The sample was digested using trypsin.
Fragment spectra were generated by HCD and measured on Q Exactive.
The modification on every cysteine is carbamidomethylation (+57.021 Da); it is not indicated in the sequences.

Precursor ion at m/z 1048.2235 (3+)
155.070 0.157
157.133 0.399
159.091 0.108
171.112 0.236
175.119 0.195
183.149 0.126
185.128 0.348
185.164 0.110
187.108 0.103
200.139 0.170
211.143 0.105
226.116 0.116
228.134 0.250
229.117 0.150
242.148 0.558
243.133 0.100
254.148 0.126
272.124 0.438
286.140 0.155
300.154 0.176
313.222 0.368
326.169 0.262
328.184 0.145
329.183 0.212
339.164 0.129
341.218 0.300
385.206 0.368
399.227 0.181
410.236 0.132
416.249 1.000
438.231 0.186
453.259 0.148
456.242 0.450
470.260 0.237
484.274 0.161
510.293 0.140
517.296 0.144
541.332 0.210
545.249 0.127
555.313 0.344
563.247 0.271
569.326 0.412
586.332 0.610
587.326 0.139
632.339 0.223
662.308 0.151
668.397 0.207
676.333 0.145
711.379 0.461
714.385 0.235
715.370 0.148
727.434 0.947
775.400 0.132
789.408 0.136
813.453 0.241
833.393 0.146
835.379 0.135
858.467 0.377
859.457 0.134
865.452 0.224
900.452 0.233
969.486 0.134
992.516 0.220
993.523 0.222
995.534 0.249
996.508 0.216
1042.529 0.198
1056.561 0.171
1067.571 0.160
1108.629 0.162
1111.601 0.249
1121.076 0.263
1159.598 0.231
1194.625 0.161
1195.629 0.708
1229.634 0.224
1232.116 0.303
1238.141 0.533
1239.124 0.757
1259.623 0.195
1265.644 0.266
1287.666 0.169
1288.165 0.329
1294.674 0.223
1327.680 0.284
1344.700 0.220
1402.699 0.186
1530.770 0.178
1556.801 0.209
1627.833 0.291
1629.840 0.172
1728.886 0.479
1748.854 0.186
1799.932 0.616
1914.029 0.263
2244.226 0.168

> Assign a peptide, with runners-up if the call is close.
AIGVDLVSFEQAIATADFVSLHMPLTPATK, probability 0.99

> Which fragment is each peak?
- 157.133: a2
- 171.112: int. IG
- 183.149: int. PL-28
- 185.128: b2
- 187.108: int. VS
- 211.143: int. PL
- 229.117: int. DL
- 242.148: b3
- 272.124: int. GVD
- 313.222: a4
- 328.184: int. VDL
- 341.218: b4
- 385.206: int. IGVD
- 399.227: y4-17
- 416.249: y4
- 438.231: b5-18
- 456.242: b5
- 517.296: y5
- 541.332: a6
- 569.326: b6
- 668.397: b7
- 727.434: y7
- 858.467: y8
- 992.516: y19(2+)
- 995.534: y9
- 1042.529: precursor-17(3+)
- 1056.561: y20(2+)
- 1108.629: y10
- 1121.076: y21(2+)
- 1159.598: b11
- 1194.625: y22(2+)
- 1195.629: y11
- 1229.634: y23-17(2+)
- 1238.141: y23(2+)
- 1287.666: y24(2+)
- 1288.165: y24(2+) iso1
- 1556.801: y14
- 1627.833: y15
- 1728.886: y16
- 1799.932: y17

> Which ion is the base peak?
The annotation at m/z 416.249 is y4, which stands for the last 4 residues (PATK), charge 1+.

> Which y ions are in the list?
y4, y5, y7, y8, y9, y10, y11, y14, y15, y16, y17, y19, y20, y21, y22, y23 and y24.